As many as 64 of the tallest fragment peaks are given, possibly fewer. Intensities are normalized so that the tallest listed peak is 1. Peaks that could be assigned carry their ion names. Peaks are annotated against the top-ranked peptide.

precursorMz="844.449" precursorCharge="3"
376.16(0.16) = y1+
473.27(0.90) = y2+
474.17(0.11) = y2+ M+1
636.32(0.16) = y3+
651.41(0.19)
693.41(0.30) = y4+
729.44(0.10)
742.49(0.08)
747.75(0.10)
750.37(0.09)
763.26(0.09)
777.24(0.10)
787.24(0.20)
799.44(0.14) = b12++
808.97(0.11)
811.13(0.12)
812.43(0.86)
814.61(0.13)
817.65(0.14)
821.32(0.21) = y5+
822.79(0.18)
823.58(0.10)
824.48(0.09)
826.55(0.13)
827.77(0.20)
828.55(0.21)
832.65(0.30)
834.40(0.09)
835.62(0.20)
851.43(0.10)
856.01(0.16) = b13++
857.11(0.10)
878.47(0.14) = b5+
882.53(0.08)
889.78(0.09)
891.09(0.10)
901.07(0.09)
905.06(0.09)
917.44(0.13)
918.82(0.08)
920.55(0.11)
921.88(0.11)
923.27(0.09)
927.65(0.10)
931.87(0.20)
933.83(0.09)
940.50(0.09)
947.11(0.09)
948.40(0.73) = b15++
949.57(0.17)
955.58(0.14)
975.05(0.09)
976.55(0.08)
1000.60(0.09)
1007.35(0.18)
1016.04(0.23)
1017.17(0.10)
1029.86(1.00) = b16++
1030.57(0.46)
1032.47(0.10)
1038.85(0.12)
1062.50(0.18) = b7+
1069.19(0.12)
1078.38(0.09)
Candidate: [TMT6plex]-GNQYWALSGYDILQGYPK[TMT6plex] (prob. 99%)
Modified residues: a TMT 6/10/11-plex tag on the N-terminus and a TMT 6/10/11-plex tag on K18; Theoretical neutral mass: 2530.3262 Da; Matched intensity: 36%; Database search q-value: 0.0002; From protein: Neutrophil collagenase (MMP8, P22894); Species: Homo sapiens; Precursor neutral mass: 2530.325 Da; Residues whose order the peaks leave open: G1-W5, A6-L7, S8-I12

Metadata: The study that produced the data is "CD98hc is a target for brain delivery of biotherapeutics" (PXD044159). The origin of the sample is Homo sapiens. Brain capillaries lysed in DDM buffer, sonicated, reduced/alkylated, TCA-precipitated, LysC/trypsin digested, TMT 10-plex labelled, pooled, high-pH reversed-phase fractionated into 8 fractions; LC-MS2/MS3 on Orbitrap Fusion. Proteins were digested with trypsin. Which instrument and fragmentation? Orbitrap Fusion and CID. Fragments were measured at unit resolution, so match them within 0.5 m/z.